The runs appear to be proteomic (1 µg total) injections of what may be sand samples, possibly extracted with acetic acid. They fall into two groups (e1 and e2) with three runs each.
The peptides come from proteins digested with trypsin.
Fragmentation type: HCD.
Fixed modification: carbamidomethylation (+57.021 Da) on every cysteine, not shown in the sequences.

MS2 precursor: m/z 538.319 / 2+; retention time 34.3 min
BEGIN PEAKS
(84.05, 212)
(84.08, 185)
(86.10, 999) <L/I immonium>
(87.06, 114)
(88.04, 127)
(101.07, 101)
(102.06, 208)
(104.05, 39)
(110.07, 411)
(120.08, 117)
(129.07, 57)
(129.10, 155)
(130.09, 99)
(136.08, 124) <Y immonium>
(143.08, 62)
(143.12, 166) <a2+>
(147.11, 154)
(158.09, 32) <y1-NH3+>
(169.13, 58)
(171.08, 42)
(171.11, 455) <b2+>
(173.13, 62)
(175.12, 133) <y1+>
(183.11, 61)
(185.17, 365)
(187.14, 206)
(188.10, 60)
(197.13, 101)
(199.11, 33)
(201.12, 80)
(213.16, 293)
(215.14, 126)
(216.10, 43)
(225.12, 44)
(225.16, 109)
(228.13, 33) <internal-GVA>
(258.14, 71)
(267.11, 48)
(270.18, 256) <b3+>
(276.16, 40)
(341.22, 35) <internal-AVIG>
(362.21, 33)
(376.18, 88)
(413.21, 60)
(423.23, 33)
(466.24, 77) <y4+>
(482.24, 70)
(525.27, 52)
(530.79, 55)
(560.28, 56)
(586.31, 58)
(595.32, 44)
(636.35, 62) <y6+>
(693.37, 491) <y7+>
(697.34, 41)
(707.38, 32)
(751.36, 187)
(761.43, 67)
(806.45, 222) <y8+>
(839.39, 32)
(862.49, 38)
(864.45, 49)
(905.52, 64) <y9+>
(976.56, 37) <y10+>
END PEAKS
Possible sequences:
1. VAVIGVAGAYR (99%)
Modified residues: none
Molecular formula: C49H82N14O13
Matched intensity: 40%
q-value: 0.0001
Neutral mass: 1074.623 Da
Order not shown by the fragments: V6-A7, G8-Y10